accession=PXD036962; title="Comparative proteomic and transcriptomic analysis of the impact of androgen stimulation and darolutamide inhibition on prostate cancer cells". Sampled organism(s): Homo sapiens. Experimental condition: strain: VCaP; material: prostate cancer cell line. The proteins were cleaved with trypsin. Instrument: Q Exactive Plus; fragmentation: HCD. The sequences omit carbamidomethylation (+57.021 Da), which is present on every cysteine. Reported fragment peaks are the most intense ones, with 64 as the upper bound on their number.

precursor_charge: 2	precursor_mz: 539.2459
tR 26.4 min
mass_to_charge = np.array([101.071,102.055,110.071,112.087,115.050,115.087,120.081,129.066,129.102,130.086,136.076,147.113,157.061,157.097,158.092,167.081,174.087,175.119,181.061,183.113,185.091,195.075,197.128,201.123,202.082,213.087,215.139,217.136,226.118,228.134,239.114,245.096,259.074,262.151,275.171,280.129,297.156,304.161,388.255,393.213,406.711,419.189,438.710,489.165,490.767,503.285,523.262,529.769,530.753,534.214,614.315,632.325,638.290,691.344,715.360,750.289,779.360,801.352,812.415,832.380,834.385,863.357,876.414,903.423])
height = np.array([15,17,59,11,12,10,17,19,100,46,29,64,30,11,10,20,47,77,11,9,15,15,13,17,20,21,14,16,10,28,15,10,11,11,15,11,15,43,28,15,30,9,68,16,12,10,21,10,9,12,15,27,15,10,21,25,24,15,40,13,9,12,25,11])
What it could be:
- NSPM(ox)EDLGAK	near certain, 99%
Modifications: oxidation on M4
Elemental formula: C43H72N12O18S
Monoisotopic mass: 1076.4808 Da
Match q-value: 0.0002
Protein: TBC1 domain family member 9B (TBC1D9B, Q66K14)
Location: 462-471
Neutral mass: 1076.477 Da
Order not shown by the fragments: N1-S2, G8-A9
Ion assignments: 129.102 (y1-H2O); 438.710 (y8 2+); 147.113 (y1); 174.087 (a2); 130.086 (y1-NH3); 812.415 (y8-CH4SO); 406.711 (y8-CH4SO 2+); 388.255 (y4); 632.325 (y6); 876.414 (y8); 779.360 (y7); 715.360 (y7-CH4SO); 202.082 (b2); 102.055 (E immonium); 201.123 (y2-NH3); 489.165 (int PM(ox)ED); 614.315 (y6-H2O); 275.171 (y3); 503.285 (y5)